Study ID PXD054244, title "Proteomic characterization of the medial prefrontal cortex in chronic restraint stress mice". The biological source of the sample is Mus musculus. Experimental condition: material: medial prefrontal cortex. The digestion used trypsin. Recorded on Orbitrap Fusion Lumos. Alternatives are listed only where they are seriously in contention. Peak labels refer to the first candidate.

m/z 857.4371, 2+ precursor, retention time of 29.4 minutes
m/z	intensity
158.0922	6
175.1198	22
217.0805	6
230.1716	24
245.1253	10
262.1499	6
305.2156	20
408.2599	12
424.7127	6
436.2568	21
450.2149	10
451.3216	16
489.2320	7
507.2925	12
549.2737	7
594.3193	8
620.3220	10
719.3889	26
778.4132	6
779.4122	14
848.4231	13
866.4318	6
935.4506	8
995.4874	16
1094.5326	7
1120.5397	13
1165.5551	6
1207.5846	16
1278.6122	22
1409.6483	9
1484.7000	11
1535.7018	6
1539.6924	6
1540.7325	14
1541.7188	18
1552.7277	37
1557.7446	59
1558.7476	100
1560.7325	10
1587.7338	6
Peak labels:
| m/z | ion |
|---|---|
| 175.12 | y1 |
| 262.15 | y2 |
| 450.21 | y4 |
| 549.27 | y5 |
| 620.32 | y6 |
| 719.39 | y7 |
| 848.42 | y8 |
| 424.71 | y8 2+ |
| 935.45 | y9 |
| 1120.54 | y11 |
| 1207.58 | y12 |
| 1278.61 | y13 |
| 436.26 | b1 |
| 507.29 | b2 |
| 594.32 | b3 |
| 779.41 | b5 |
| 866.43 | b6 |
| 995.49 | b7 |
| 1094.53 | b8 |
| 158.09 | y1-NH3 |
| 245.13 | y2-NH3 |
| 408.26 | a1 |
| 217.08 | internal SE |
| 305.22 | tag ion |
Proposed sequence: (tmtpro)-MASGQSEVAVGMSR
Posterior probability: 0.99
Calculated mass: 1712.8510 Da | Mass error: +5.0 ppm | Cleavages seen: 11 of 13 | Protein: Exopolyphosphatase PRUNE1 (Prune1, Q8BIW1) | Protein's organism: Mus musculus | Observed mass: 1712.860 Da | Stretches of unproven order: G4-Q5, G11-M12